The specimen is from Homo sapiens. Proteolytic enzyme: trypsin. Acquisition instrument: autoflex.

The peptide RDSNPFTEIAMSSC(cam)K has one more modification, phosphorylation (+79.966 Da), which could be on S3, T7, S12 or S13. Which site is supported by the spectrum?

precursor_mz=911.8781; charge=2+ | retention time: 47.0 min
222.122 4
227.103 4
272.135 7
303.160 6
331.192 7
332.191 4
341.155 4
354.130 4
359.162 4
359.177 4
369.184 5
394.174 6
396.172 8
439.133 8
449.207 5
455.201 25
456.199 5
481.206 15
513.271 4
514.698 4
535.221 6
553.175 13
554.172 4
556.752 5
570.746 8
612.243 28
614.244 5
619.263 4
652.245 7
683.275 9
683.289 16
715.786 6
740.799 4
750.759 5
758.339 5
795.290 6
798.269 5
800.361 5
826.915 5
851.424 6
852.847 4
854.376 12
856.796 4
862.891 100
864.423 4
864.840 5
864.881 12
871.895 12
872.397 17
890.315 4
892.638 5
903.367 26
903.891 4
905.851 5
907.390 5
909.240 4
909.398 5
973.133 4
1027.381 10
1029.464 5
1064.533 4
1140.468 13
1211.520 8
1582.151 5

b3 at 439.133 and b4 at 553.175 can be explained by S3 but not by T7. A fit to y4 at 481.206, y5 at 612.243 and y6 at 683.289 is obtained with S3 and not with S12. Ion(s) y4 at 481.206, y5 at 612.243 and y6 at 683.289: match for S3, no match for S13. Site = S3; peptide = RDS(ph)NPFTEIAMSSC(cam)K.

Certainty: near certain, 99%
Fragment ions:
| m/z | ion |
|---|---|
| 272.135 | b2 |
| 341.155 | b3-H3PO4 |
| 394.174 | y3 |
| 439.133 | b3 |
| 455.201 | b4-H3PO4 |
| 481.206 | y4 |
| 553.175 | b4 |
| 612.243 | y5 |
| 683.289 | y6 |
| 800.361 | b7-H3PO4 |
| 862.891 | precursor-H3PO4 2+ |
| 903.367 | precursor-NH3 2+ |
| 907.390 | y8-H2O |
| 1027.381 | b8 |
| 1140.468 | b9 |